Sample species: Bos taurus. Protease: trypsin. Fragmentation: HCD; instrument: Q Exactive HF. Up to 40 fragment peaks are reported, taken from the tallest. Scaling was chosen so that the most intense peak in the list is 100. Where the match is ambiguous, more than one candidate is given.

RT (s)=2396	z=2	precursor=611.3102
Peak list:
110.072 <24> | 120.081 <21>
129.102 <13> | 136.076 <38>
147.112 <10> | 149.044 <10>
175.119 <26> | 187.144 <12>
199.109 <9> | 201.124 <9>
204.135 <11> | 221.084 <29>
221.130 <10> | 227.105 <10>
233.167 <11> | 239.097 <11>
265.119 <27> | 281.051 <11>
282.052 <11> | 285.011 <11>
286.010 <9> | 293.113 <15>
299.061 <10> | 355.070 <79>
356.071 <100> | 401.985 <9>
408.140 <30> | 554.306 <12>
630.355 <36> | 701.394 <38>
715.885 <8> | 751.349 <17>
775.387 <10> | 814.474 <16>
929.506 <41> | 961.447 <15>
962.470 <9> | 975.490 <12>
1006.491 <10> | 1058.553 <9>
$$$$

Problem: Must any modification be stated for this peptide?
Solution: No, nothing to report.

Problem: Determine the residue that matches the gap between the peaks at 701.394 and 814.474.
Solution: The step is 113.080; leucine or isoleucine (L/I) has residue mass 113.084 and matches it.

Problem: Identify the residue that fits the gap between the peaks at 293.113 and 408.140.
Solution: Gap 115.027: aspartate (D), residue mass 115.027.

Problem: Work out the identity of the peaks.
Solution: 175.119 = y1 +R; 630.355 = y6; 701.394 = y7 +A; 814.474 = y8 +L; 929.506 = y9 +D; 1058.553 = y10 +E; 293.113 = b2 +YE; 408.140 = b3 +D; 265.119 = a2; 136.076 = imm(Y)

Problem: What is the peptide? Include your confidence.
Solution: YEDLAGEVLGR - secure, 99%